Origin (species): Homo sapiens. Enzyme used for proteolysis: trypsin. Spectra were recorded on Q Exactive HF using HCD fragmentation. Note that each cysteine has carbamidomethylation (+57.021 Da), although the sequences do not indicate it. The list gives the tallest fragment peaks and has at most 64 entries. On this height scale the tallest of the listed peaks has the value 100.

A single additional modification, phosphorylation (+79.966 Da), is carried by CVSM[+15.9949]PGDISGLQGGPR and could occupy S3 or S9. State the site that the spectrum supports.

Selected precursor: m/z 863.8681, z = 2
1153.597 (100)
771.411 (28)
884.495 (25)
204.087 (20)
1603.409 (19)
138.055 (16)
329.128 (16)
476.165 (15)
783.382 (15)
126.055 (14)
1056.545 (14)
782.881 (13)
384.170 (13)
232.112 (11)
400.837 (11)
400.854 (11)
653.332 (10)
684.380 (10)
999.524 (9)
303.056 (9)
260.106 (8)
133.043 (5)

S3 accounts for y8 at 771.411, y9 at 884.495 and y12 at 1153.597, which S9 cannot do. Localized to S3: CVS[+79.9663]M[+15.9949]PGDISGLQGGPR.

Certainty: very high
Matched peaks: 133.043 [a1], 232.112 [a2], 260.106 [b2], 329.128 [b3-H3PO4], 476.165 [b4-H3PO4], 684.380 [y7], 771.411 [y8], 884.495 [y9], 999.524 [y10], 1056.545 [y11], 1153.597 [y12]